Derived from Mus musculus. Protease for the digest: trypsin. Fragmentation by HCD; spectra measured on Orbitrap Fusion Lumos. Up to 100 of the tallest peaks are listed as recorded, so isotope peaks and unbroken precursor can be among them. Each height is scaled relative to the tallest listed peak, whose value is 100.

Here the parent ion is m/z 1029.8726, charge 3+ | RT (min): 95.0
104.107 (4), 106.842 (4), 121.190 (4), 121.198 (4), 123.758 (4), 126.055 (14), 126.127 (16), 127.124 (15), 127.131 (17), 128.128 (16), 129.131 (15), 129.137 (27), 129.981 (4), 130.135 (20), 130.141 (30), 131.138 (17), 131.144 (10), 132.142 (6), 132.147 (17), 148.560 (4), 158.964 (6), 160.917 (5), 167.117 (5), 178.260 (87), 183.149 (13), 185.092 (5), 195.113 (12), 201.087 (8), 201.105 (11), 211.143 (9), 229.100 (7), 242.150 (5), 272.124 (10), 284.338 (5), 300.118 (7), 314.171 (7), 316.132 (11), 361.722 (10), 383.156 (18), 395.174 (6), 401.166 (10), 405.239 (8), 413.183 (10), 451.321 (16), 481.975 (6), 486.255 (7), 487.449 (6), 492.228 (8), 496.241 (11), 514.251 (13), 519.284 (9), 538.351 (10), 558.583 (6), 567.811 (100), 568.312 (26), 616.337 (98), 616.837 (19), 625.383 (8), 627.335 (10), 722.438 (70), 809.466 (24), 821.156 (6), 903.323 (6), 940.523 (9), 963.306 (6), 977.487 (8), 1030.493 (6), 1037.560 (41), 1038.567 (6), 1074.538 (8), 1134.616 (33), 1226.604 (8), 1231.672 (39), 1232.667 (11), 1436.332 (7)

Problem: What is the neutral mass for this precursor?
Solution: Applying (m/z − 1.00728) × 3 yields 3086.596 Da.

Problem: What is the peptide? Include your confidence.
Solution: {"EAEALLQSMGLTTDSPIVPPPMSPSSK(+304.21)": "99%"}

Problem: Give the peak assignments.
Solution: 567.81 -> y(8)^2, 616.34 -> y(9)^2, 722.44 -> y(4), 1037.56 -> y(7), 1231.67 -> y(9), 1134.62 -> y(8), 130.14 -> reporter, 129.14 -> reporter, 568.31 -> y(8)^2 M+1, 809.47 -> y(5), 130.14 -> reporter, 616.84 -> y(9)^2 M+1, 383.16 -> b(4)-18, 131.14 -> reporter, 127.13 -> reporter, 132.15 -> reporter, 128.13 -> reporter, 451.32 -> y(1), 126.13 -> reporter, 127.12 -> reporter, 129.13 -> reporter, 183.15 -> int PI-28, 514.25 -> b(5), 195.11 -> int PP, 496.24 -> b(5)-18, 316.13 -> int PMS, 1232.67 -> y(9) M+1, 201.11 -> int PM-28, 401.17 -> b(4), 413.18 -> int PPMS, 361.72 -> y(4)^2, 131.14 -> reporter, 538.35 -> y(2), 272.12 -> int AEA, 627.34 -> b(6), 519.28 -> y(7)^2, 211.14 -> int PI, 201.09 -> b(2), 405.24 -> y(5)^2, 625.38 -> y(3), 1226.60 -> b(12)-18, 486.26 -> a(5), 229.10 -> int PM, 300.12 -> int DSP, 314.17 -> int EAL, 1038.57 -> y(7) M+1, 132.14 -> reporter, 167.12 -> int PP-28, 242.15 -> int LQ, 185.09 -> int SP